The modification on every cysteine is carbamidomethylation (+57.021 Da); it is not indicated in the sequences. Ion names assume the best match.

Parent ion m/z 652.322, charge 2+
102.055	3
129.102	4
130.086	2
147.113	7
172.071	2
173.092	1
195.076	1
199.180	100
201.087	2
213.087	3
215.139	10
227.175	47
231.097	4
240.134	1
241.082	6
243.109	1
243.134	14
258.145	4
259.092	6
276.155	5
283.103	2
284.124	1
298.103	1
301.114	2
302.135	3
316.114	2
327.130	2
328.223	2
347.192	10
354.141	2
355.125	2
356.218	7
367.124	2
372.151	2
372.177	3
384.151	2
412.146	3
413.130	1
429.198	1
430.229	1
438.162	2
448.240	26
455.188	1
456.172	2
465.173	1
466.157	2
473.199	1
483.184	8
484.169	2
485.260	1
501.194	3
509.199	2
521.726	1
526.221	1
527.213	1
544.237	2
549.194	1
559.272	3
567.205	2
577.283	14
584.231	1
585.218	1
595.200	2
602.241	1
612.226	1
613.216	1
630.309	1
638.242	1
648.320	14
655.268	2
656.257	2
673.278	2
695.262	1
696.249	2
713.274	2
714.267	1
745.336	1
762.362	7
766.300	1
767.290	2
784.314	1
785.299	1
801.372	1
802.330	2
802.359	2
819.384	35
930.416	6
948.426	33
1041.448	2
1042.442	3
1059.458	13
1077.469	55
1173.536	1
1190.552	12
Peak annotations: y1 +K 147.113 | y2 +E 276.155 | y3 +A 347.192 | y4 +T 448.240 | y5 +E 577.283 | y6 +A 648.320 | y7 +N 762.362 | y8 +G 819.384 | y9 +E 948.426 | y10 +E 1077.469 | y11 +L 1190.552 | b2 +IL 227.175 | b3 +E 356.218 | b4 +E 485.260 | y1-H2O 129.102 | y1-NH3 130.086 | y2-H2O 258.145 | y4-H2O 430.229 | y5-H2O 559.272 | y6-H2O 630.309 | y7-NH3 745.336 | y8-H2O 801.372 | y8-NH3 802.359 | y9-H2O 930.416 | y10-H2O 1059.458 | y11-NH3 1173.536 | a2 199.180 | a3 328.223 | internal-GN 172.071 | internal-TA 173.092 | internal-AE 201.087 | internal-ET-H2O 213.087 | internal-LE-CO 215.139 | internal-ET 231.097 | internal-EE-H2O 241.082 | internal-GNA 243.109 | internal-LE 243.134 | internal-EE 259.092 | internal-EGN-H2O 283.103 | internal-AET-H2O 284.124 | internal-EEG-H2O 298.103 | internal-EGN 301.114 | internal-AET 302.135 | internal-EEG 316.114 | internal-EGNA 372.151 | internal-LEE 372.177 | internal-LEEG 429.198 | Imm-E 102.055
Ranked matches: {"ILEEGNAETAEK": "99%"}
Modifications: none
Theoretical neutral mass: 1302.6303 Da
Explained intensity: 85%
Bonds covered: 11 of 11
Measured neutral mass: 1302.629 Da

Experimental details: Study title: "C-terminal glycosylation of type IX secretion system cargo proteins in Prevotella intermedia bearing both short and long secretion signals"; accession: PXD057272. Biological source: Prevotella intermedia ATCC 25611 = DSM 20706. Sample conditions: strain: ATCC 25611; medium: brain-heart infusion and tryptic soy broth with hemin, vitamin K and cysteine; time: 24 h growth. Peptides were generated by digestion with trypsin. The peptides were measured on Orbitrap Fusion Lumos.